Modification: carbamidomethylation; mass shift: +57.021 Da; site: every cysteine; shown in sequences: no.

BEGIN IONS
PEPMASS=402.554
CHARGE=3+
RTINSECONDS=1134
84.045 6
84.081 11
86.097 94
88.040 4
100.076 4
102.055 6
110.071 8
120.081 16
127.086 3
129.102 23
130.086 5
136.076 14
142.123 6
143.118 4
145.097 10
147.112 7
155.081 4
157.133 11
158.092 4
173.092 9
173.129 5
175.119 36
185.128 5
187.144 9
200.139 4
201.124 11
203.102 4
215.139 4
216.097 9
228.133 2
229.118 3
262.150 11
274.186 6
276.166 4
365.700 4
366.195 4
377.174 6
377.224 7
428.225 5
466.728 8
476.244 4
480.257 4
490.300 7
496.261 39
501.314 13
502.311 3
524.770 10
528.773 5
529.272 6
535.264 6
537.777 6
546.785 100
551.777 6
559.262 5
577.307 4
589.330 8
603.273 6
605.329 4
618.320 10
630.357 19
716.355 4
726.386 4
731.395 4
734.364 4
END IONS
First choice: ITTREDITTR
Certainty: very high, 99%
PTMs: none; Calculated monoisotopic mass: 1204.6412 Da; Source protein: Drebrin-like protein (100121121, A0A7M7G634); Residues: 222-231; Organism: Nasonia vitripennis; Observed mass: 1204.640 Da; Order not shown by the fragments: T3-R4, I7-T8
Fragment matches:
ion	m/z
Imm-E-H2O	84.05
Imm-L/I	86.10
Imm-D	88.04
Imm-E	102.06
y_1-NH3	158.09
y_1	175.12
a_2	187.14
int(DI-CO)	201.12
int(TT)	203.10
b_2	215.14
b_4-NH3(2+)	228.13
int(DI)	229.12
y_2	276.17
y_4	490.30
y_8(2+)	496.26
y_9-H2O(2+)	537.78
y_9(2+)	546.79
y_5	605.33
b_6	716.36
y_6	734.36

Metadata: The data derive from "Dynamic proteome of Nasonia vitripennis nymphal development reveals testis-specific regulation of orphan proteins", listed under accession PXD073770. Origin (species): Nasonia vitripennis. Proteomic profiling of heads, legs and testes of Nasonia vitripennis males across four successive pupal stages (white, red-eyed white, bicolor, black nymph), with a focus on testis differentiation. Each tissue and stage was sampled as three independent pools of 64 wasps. Proteolysis was carried out with trypsin. Run on Q Exactive HF.